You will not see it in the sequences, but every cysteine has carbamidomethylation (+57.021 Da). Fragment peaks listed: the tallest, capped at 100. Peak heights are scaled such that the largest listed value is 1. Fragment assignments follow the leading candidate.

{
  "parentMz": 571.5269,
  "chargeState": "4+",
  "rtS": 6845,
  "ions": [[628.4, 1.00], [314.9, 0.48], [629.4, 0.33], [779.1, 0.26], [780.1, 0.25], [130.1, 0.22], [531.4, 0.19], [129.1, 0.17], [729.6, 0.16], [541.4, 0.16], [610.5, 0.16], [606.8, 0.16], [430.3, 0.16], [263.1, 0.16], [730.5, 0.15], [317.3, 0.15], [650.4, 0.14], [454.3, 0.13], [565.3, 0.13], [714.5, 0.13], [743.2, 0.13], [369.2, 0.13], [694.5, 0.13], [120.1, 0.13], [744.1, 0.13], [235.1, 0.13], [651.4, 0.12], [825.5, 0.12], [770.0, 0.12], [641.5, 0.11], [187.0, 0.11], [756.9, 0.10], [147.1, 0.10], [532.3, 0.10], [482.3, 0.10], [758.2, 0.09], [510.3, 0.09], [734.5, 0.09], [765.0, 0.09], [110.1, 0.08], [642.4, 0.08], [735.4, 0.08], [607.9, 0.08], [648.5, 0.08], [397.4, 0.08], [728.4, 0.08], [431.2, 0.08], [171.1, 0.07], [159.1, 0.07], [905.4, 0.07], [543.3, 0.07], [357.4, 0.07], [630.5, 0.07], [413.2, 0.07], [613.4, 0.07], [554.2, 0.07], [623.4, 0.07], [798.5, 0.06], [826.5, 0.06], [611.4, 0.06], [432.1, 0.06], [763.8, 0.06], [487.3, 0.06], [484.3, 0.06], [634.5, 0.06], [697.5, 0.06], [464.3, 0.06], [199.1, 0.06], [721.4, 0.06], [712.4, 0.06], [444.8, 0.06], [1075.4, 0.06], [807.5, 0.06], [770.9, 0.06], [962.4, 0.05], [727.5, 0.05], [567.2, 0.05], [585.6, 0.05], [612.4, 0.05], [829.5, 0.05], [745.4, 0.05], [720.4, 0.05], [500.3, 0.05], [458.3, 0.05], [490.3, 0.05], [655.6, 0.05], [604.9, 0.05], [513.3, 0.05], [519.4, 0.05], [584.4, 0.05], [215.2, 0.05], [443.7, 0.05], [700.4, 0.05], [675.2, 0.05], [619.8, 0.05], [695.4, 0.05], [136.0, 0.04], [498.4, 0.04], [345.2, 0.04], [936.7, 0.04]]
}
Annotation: 531.4 = b_9^2, 129.1 = y_1-H2O, 565.3 = y_5-NH3, 369.2 = b_3-NH3, 120.1 = imm F, 147.1 = y_1, 110.1 = imm H, 397.4 = y_3, 604.9 = b_10^2, 675.2 = b_6
Proposed sequence: EQQASMEEKFHNELNAHIK
How sure: fairly confident
Mods: none
Theoretical neutral mass: 2282.0750 Da
Bonds covered: 5 of 18
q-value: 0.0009
Taxon: Homo sapiens
Measured neutral mass: 2282.078 Da

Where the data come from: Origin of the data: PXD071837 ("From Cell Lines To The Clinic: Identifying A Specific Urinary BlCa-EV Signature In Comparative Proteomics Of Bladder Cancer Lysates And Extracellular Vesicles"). In terms of species, the sample is from Homo sapiens. Digested with trypsin. The measurements used Orbitrap Eclipse as the mass spectrometer and HCD for fragmentation. The fragment scans are low resolution (about ±0.5 m/z).